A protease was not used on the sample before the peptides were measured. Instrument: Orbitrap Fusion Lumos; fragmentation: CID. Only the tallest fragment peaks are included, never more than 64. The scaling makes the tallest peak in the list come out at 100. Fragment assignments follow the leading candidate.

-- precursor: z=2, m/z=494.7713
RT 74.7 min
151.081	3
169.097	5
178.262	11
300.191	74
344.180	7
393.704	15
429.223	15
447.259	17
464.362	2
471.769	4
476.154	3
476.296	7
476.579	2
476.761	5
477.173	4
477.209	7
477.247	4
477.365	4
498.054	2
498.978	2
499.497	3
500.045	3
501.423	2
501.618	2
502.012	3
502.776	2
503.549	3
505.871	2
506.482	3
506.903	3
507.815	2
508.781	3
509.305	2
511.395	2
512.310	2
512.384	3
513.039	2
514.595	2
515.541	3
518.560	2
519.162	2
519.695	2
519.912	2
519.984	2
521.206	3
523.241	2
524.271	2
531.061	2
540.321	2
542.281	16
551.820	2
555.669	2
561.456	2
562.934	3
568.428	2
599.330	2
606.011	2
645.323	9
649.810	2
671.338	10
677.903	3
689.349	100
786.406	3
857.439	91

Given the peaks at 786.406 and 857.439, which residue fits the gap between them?
Spacing 71.033 -> alanine (A), residue mass 71.037.

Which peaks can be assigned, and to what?
300.191: y3
447.259: y4
542.281: b5
689.349: b6
786.406: b7
857.439: b8
524.271: b5-H2O
671.338: b6-H2O
169.097: int. PA

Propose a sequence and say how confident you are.
#1 LPETTFPAL: 98%

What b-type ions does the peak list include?
b5, b6, b7 and b8.

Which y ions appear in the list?
y3 and y4.